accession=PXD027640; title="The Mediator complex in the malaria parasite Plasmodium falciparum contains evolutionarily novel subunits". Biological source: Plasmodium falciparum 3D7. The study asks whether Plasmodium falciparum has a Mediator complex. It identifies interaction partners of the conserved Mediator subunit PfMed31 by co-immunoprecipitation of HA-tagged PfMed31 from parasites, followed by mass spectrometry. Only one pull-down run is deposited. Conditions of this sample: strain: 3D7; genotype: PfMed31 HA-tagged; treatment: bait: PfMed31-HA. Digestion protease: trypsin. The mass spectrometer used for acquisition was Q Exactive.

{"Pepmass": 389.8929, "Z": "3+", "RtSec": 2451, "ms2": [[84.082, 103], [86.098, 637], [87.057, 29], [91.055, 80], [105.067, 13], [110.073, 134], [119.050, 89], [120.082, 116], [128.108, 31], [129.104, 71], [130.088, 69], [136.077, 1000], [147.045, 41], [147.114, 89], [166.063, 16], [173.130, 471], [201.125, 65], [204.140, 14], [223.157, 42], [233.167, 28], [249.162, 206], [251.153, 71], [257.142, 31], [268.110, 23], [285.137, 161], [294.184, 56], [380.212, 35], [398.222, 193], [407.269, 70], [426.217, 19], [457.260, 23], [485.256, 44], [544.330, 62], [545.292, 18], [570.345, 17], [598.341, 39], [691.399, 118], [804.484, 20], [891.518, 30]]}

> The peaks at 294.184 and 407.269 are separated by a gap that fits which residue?
Difference 113.085, in line with leucine or isoleucine (L/I) (residue mass 113.084).

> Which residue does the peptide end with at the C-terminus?
Lysine, i.e. K.

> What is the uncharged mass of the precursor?
Neutral mass = 3 × (m/z − 1.00728) = 1166.657 Da.

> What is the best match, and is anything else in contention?
YISIFHLFK [probable, 90%]

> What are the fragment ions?
84.082,Imm-K-NH3
86.098,Imm-L/I
110.073,Imm-H
120.082,Imm-F
129.104,y1-H2O
130.088,y1-NH3
136.077,Imm-Y
147.114,y1
173.130,int(IS-CO)
201.125,int(IS)
204.140,y3++
223.157,int(HL-CO)
249.162,a2
251.153,int(HL)
257.142,int(FH-CO)
285.137,int(FH)
294.184,y2
398.222,int(IFH)
407.269,y3
485.256,int(SIFH)
544.330,y4
545.292,int(FHLF)
691.399,y5
804.484,y6
891.518,y7

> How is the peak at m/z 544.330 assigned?
m/z 544.330 represents y4, namely the last 4 residues (HLFK), charge 1+.

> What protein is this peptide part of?
ABC transporter I family member 1, putative (PF3D7_0319700, O97278), residues 3038 to 3046.

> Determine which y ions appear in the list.
y1, y2, y3, y4, y5, y6 and y7.